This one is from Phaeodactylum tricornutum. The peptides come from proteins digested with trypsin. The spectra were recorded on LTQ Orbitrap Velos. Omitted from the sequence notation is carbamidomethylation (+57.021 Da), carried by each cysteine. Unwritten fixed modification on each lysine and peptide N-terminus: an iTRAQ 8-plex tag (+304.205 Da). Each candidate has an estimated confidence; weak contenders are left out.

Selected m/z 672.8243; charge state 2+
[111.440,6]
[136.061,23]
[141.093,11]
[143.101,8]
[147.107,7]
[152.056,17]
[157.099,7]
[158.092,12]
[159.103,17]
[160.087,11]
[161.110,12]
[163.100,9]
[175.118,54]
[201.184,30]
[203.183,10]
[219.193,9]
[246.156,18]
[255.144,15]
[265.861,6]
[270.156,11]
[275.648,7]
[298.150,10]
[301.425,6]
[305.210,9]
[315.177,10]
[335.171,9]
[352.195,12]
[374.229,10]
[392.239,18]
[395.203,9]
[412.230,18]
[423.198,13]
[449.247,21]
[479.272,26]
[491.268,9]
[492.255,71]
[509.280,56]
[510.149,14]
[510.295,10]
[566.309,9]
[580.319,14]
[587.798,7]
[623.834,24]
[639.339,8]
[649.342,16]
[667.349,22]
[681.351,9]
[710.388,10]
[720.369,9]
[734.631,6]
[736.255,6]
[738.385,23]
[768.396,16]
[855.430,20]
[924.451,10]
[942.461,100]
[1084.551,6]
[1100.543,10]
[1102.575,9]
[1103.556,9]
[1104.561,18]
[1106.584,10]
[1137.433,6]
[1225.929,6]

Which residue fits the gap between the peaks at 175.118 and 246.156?
gap=71.038; residue=alanine (A); residue mass=71.037

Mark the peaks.
y1 = 175.118; y2 = 246.156; b1 = 392.239; b2 = 479.272; b3 = 566.309; b4 = 667.349; b5 = 738.385; y1-NH3 = 158.092; y3-H3PO4 = 315.177; y4-H3PO4 = 412.230; y5-H3PO4 = 509.280; y5-H3PO4^2 = 255.144; y6-H3PO4 = 580.319; y7-H3PO4 = 681.351; y8-H3PO4 = 768.396; y9-H3PO4 = 855.430; b4-H2O = 649.342; b5-H2O = 720.369; a5 = 710.388; p-H3PO4^2 = 623.834; intact tag = 305.210

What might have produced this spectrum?
SSSTAPPS(+79.97)AR
Est. probability: 99%

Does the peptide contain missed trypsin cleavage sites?
None were missed.

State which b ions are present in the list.
b1, b2, b3, b4 and b5.

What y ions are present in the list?
y1 and y2.

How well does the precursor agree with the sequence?
The deviation from the calculated m/z of 672.8267 is -3.6 ppm.